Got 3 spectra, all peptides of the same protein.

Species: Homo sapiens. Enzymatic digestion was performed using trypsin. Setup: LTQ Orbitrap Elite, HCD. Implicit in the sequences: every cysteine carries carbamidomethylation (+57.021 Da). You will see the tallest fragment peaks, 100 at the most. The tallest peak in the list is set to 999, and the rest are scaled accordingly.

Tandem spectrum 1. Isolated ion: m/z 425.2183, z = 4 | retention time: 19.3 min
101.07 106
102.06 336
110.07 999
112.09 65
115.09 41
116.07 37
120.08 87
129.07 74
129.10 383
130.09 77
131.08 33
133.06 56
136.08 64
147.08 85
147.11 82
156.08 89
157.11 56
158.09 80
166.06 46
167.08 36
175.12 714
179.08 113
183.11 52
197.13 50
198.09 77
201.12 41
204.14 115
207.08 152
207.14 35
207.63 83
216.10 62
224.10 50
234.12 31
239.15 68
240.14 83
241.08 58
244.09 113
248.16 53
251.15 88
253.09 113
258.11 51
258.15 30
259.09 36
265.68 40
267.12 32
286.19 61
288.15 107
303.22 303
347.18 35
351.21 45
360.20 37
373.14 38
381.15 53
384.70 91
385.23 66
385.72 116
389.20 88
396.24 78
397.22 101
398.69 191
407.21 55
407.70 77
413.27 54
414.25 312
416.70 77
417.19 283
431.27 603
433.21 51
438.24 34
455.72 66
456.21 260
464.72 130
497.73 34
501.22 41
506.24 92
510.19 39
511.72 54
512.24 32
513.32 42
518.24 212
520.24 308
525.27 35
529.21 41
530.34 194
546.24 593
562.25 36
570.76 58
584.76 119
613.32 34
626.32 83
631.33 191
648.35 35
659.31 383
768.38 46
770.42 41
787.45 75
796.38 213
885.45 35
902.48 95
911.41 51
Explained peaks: 175.12 [y1], 303.22 [y2], 431.27 [y3], 530.34 [y4], 265.68 [y4++], 787.45 [y6], 902.48 [y7], 347.18 [y8+++], 288.15 [b2], 417.19 [b3], 546.24 [b4], 796.38 [b6], 398.69 [b6++], 911.41 [b7], 456.21 [b7++], 520.24 [b8++], 584.76 [b9++], 157.11 [y1-H2O], 158.09 [y1-NH3], 286.19 [y2-NH3], 413.27 [y3-H2O], 414.25 [y3-NH3], 207.63 [y3-NH3++], 513.32 [y4-NH3], 770.42 [y6-NH3], 385.72 [y6-NH3++], 885.45 [y7-NH3], 529.21 [b4-NH3], 389.20 [a3], 518.24 [a4], 768.38 [a6], 216.10 [internal-N[Deamidated]Q-CO], 241.08 [internal-EE-H2O], 244.09 [internal-N[Deamidated]Q], 251.15 [internal-LH], 253.09 [internal-HN[Deamidated]], 258.11 [internal-QE], 259.09 [internal-EE], 373.14 [internal-N[Deamidated]QE], 381.15 [internal-HN[Deamidated]Q], 510.19 [internal-HN[Deamidated]QE], 101.07 [immonium Q], 102.06 [immonium E], 110.07 [immonium H], 112.09 [immonium R-NH3]
Ranking:
1) RMEELHN[Deamidated]QEVQKR (very likely)

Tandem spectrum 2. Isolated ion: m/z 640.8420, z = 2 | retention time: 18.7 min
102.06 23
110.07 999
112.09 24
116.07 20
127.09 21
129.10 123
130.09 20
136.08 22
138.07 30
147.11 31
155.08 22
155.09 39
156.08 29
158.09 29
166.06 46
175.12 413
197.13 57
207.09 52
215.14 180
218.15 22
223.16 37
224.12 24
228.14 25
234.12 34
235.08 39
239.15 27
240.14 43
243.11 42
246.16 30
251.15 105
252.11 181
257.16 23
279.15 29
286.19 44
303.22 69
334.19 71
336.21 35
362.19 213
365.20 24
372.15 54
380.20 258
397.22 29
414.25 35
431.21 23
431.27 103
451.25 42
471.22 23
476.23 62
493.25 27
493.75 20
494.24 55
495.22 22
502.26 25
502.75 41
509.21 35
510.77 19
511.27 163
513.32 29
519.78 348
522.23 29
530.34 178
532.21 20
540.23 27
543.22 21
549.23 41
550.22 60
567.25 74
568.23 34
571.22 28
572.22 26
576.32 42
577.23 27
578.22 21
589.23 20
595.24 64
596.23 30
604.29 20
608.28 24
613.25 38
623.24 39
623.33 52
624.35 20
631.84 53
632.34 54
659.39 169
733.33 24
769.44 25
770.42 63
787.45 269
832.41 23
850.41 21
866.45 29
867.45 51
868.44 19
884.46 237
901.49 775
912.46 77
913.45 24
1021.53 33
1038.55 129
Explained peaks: 175.12 [y1], 303.22 [y2], 431.27 [y3], 530.34 [y4], 659.39 [y5], 787.45 [y6], 901.49 [y7], 451.25 [y7++], 1038.55 [y8], 519.78 [y8++], 576.32 [y9++], 380.20 [b3], 494.24 [b4], 850.41 [b7], 158.09 [y1-NH3], 286.19 [y2-NH3], 414.25 [y3-NH3], 513.32 [y4-NH3], 769.44 [y6-H2O], 770.42 [y6-NH3], 884.46 [y7-NH3], 1021.53 [y8-NH3], 510.77 [y8-H2O++], 511.27 [y8-NH3++], 362.19 [b3-H2O], 476.23 [b4-H2O], 604.29 [b5-H2O], 733.33 [b6-H2O], 832.41 [b7-H2O], 102.06 [a1], 215.14 [a2], 631.84 [parent-H2O++], 223.16 [internal-LH-CO], 224.12 [internal-HN-CO], 228.14 [internal-VQ], 243.11 [internal-NQ], 251.15 [internal-LH], 252.11 [internal-HN], 257.16 [internal-QK], 365.20 [internal-LHN], 372.15 [internal-NQE], 471.22 [internal-NQEV], 493.25 [internal-LHNQ], 509.21 [internal-HNQE], 110.07 [immonium H], 112.09 [immonium R-NH3], 632.34 [parent-H2O++ isotope]
Ranking:
1) ELHNQEVQKR (near certain)

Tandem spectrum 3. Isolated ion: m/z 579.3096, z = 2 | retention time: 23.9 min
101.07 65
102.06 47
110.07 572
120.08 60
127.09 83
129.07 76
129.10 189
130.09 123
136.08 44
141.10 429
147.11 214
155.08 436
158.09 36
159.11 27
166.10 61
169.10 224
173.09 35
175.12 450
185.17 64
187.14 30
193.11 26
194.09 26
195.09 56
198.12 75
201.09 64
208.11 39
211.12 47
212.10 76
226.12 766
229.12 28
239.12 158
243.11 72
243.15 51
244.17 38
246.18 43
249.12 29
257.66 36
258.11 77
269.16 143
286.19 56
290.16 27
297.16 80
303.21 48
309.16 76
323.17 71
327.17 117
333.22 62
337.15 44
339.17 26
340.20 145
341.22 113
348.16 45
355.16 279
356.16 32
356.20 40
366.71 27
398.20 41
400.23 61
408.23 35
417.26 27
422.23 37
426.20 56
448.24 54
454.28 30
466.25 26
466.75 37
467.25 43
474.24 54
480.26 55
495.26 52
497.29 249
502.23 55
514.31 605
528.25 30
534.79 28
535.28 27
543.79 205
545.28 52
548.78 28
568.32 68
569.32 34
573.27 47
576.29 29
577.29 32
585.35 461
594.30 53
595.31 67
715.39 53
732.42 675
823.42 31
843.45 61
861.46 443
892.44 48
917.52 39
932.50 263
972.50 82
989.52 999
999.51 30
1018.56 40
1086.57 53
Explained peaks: 175.12 [y1], 303.21 [y2], 417.26 [y3], 514.31 [y4], 585.35 [y5], 732.42 [y6], 366.71 [y6++], 861.46 [y7], 932.50 [y8], 466.75 [y8++], 989.52 [y9], 495.26 [y9++], 1086.57 [y10], 543.79 [y10++], 169.10 [b2], 226.12 [b3], 297.16 [b4], 426.20 [b5], 573.27 [b6], 158.09 [y1-NH3], 286.19 [y2-NH3], 400.23 [y3-NH3], 497.29 [y4-NH3], 568.32 [y5-NH3], 715.39 [y6-NH3], 843.45 [y7-H2O], 422.23 [y7-H2O++], 972.50 [y9-NH3], 534.79 [y10-H2O++], 535.28 [y10-NH3++], 208.11 [b3-H2O], 141.10 [a2], 198.12 [a3], 269.16 [a4], 398.20 [a5], 545.28 [a6], 101.07 [internal-GA-CO], 127.09 [internal-PG-CO], 129.07 [internal-GA], 155.08 [internal-PG], 173.09 [internal-AE-CO], 201.09 [internal-AE], 212.10 [internal-PN], 243.15 [internal-NK], 258.11 [internal-GAE], 340.20 [internal-PNK], 348.16 [internal-AEF], 355.16 [internal-PGAE], 502.23 [internal-PGAEF], 102.06 [immonium E], 120.08 [immonium F]
Ranking:
1) APGAEFAPNKR (near certain)

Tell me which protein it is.
Non-POU domain-containing octamer-binding protein (NONO, Q15233).

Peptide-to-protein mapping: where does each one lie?
RMEELHNQEVQKR (325-337), ELHNQEVQKR (328-337), APGAEFAPNKR (458-468).

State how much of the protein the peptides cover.
5% (24 of 471 residues).